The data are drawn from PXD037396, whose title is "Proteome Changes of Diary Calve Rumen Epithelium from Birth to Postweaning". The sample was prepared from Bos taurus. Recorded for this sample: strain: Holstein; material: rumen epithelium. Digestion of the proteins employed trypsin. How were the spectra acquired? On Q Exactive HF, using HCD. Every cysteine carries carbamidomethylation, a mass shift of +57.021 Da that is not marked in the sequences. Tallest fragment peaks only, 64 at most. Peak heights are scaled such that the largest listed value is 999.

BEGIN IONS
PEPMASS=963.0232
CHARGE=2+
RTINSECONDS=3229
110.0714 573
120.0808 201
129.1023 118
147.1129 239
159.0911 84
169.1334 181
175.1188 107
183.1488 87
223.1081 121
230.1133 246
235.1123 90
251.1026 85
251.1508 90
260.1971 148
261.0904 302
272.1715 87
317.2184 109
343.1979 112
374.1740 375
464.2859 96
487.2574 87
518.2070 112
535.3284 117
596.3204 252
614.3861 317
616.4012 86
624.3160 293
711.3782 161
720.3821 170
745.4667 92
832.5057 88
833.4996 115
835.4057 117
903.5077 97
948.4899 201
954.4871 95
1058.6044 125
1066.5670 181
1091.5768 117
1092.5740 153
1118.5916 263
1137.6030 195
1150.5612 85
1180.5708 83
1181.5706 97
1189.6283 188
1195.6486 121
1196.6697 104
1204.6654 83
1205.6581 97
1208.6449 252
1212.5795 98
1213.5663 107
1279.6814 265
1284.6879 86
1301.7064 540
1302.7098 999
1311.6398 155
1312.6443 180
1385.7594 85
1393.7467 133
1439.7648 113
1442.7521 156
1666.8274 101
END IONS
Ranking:
1) MELLHPLGSDSPIAGFLK, 90%
Error: +9.9 ppm; Bond coverage: 12 of 17; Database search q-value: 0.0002; Source protein: Methylmalonyl-CoA epimerase, mitochondrial (MCEE, Q2KIZ3); Protein positions: 95-112
Annotated peaks:
147.1129  y1
260.1971  y2
464.2859  y4
535.3284  y5
745.4667  y7
832.5057  y8
1091.5768  y11
1204.6654  y12
1301.7064  y13
261.0904  b2
374.1740  b3
487.2574  b4
624.3160  b5
1180.5708  b11
129.1023  y1-H2O
1284.6879  y13-NH3
711.3782  y14-NH3++
596.3204  a5
954.4871  precursor-NH3++
110.0714  immonium H
120.0808  immonium F
1092.5740  y11 iso1
1181.5706  b11 iso1